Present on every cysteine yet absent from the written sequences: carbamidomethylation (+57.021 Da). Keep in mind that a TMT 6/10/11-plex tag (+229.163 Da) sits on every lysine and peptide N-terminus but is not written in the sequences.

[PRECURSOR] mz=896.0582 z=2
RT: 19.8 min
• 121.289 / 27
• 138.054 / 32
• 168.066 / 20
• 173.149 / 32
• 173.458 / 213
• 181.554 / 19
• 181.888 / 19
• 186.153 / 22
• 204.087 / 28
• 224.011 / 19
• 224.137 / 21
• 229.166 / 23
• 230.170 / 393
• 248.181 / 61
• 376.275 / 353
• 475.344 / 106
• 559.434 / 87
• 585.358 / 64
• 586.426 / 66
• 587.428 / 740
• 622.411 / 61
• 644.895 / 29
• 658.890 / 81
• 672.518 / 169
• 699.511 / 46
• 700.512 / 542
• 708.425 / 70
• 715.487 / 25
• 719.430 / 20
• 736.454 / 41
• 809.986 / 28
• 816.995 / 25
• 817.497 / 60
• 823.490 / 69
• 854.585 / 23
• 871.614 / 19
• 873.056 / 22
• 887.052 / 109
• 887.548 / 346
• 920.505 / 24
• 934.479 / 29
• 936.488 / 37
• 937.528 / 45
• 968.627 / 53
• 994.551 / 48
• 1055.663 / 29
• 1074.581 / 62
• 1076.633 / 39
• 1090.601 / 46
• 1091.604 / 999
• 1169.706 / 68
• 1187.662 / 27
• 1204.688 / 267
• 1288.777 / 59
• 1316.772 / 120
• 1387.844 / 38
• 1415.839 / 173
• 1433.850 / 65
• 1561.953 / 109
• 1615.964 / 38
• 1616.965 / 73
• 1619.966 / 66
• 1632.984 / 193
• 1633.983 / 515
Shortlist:
1. KIPGNSNFVK, near certain
Backbone bonds with an ion: 9 of 9
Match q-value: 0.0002
Neutral mass: 1790.102 Da
Order taken from the database: none
Marked peaks:
• 121.289 / 27 (?)
• 138.054 / 32 (?)
• 168.066 / 20 (?)
• 173.149 / 32 (?)
• 173.458 / 213 (?)
• 181.554 / 19 (?)
• 181.888 / 19 (?)
• 186.153 / 22 (?)
• 204.087 / 28 (?)
• 224.011 / 19 (?)
• 224.137 / 21 (?)
• 229.166 / 23 (?)
• 230.170 / 393 (cleaved tag)
• 248.181 / 61 (?)
• 376.275 / 353 (y1)
• 475.344 / 106 (y2)
• 559.434 / 87 (a1)
• 585.358 / 64 (b7++)
• 586.426 / 66 (?)
• 587.428 / 740 (b1)
• 622.411 / 61 (y3)
• 644.895 / 29 (?)
• 658.890 / 81 (b8++)
• 672.518 / 169 (a2)
• 699.511 / 46 (?)
• 700.512 / 542 (b2)
• 708.425 / 70 (b9++)
• 715.487 / 25 (?)
• 719.430 / 20 (y4-NH3)
• 736.454 / 41 (y4)
• 809.986 / 28 (?)
• 816.995 / 25 (?)
• 817.497 / 60 (?)
• 823.490 / 69 (y5)
• 854.585 / 23 (b4)
• 871.614 / 19 (?)
• 873.056 / 22 (?)
• 887.052 / 109 (precursor-H2O++)
• 887.548 / 346 (precursor-NH3++)
• 920.505 / 24 (y6-NH3)
• 934.479 / 29 (?)
• 936.488 / 37 (?)
• 937.528 / 45 (y6)
• 968.627 / 53 (b5)
• 994.551 / 48 (y7)
• 1055.663 / 29 (b6)
• 1074.581 / 62 (y8-NH3)
• 1076.633 / 39 (?)
• 1090.601 / 46 (?)
• 1091.604 / 999 (y8)
• 1169.706 / 68 (b7)
• 1187.662 / 27 (y9-NH3)
• 1204.688 / 267 (y9)
• 1288.777 / 59 (a8)
• 1316.772 / 120 (b8)
• 1387.844 / 38 (a9)
• 1415.839 / 173 (b9)
• 1433.850 / 65 (?)
• 1561.953 / 109 (?)
• 1615.964 / 38 (?)
• 1616.965 / 73 (?)
• 1619.966 / 66 (?)
• 1632.984 / 193 (?)
• 1633.983 / 515 (?)

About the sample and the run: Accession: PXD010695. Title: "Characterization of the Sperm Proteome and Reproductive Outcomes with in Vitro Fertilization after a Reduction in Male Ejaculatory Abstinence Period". Taxonomy: Homo sapiens. Recorded for this sample: material: sperm from semen; clinical group: normal. Peptides were produced with trypsin as the protease. For these measurements the instrument was Orbitrap Fusion and fragmentation was done by HCD.